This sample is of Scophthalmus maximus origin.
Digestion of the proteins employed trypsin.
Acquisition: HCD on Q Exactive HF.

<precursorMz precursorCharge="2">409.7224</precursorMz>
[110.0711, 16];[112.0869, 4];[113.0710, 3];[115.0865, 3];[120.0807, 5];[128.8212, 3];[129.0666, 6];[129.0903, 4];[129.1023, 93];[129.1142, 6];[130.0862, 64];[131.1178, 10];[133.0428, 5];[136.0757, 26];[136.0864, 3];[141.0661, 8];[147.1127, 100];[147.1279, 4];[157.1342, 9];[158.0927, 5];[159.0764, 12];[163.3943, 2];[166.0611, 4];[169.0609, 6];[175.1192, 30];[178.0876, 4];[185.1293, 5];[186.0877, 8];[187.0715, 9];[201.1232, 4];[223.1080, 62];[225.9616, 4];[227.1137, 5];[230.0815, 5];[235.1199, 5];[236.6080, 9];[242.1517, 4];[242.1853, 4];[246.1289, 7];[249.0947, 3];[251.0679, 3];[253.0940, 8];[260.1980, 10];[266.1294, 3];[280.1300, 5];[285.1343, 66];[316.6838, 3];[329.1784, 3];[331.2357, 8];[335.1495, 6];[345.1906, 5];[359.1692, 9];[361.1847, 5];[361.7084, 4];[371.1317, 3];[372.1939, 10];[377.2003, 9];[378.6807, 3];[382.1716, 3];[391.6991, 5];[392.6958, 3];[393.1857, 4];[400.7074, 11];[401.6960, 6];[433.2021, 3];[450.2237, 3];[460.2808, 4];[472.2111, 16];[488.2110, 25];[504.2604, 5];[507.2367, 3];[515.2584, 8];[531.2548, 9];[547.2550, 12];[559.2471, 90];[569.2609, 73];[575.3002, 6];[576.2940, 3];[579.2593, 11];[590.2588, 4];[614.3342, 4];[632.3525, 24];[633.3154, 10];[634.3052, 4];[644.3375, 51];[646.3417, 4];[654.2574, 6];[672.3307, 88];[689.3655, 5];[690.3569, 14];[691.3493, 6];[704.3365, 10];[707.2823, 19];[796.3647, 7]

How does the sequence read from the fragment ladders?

Precursor at m/z 409.7224 and 2+, hence neutral mass 817.430 Da.

Here is the y series, read from the C-terminus and starting from water plus a proton (19.018):
y1 147.1127: +128.0949 = K
y2 260.1980: +113.0853 = L/I
y3 331.2357: +71.0377 = A
y4 460.2808: +129.0451 = E
y5 575.3002: +115.0194 = D
From the final y ion to the full peptide (MH+): 243.14 = a gap (could be D + K, or R + S, in either order)

From a start of one proton (1.007), the b ions read from the N-terminal end:
b? 359.1692: +358.1619 = unidentified residues
b? 488.2110: +129.0418 = E
b? 559.2471: +71.0361 = A
b? 672.3307: +113.0836 = L/I
Going from the last b ion to the whole peptide (MH+ minus water): 128.10 = K

Combined: [243.14 Da]DEALK. These steps give only the mass of each gap. L = Leu or Ile.

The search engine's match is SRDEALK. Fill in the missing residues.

Gap 243.14 -> SR (243.133)
Peptide mass: 817.429 Da (calculated).

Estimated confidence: highly likely, 95%
Fragment annotation: y1+ at 147.11, y2+ at 260.20, y3+ at 331.24, y4+ at 460.28, y5+ at 575.30, b3+ at 359.17, b4+ at 488.21, b5+ at 559.25, b5++ at 280.13, b6+ at 672.33, y1-H2O+ at 129.10, y1-NH3+ at 130.09, y2-H2O+ at 242.19, b2-NH3+ at 227.11, a5+ at 531.25, a6+ at 644.34, imm R-NH3 at 112.09, imm R at 129.11